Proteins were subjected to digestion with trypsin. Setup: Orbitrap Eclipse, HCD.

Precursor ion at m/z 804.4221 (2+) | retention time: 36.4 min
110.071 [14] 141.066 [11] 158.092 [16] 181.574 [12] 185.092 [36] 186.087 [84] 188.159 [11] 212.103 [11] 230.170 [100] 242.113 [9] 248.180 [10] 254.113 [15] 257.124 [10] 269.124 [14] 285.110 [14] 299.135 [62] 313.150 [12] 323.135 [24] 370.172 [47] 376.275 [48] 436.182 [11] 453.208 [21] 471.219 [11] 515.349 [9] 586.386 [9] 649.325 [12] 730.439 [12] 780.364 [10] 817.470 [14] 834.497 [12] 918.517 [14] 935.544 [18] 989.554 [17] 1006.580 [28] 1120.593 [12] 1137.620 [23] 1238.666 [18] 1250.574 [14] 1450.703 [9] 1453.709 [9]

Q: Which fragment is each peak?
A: 158.092 int(AN-CO), 185.092 b2, 186.087 int(AN), 230.170 tag ion, 257.124 int(ANA), 299.135 b3, 370.172 b4, 376.275 y1, 453.208 b5-H2O, 471.219 b5, 515.349 y2-NH3, 586.386 y3-NH3, 730.439 y5-NH3, 817.470 y6-NH3, 834.497 y6, 918.517 y7-NH3, 935.544 y7, 989.554 y8-NH3, 1006.580 y8, 1120.593 y9-NH3, 1137.620 y9, 1238.666 y10

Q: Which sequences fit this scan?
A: (ac)-AANATMATSGSARK(tmt)
Probability: 99%

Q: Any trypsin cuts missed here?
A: 1 skipped, after R13.

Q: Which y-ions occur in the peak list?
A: y1, y6, y7, y8, y9 and y10.

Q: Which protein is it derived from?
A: Eukaryotic initiation factor 4A-III (Eif4a3, Q91VC3), residues 2 to 15.

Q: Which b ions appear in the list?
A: b2, b3, b4 and b5.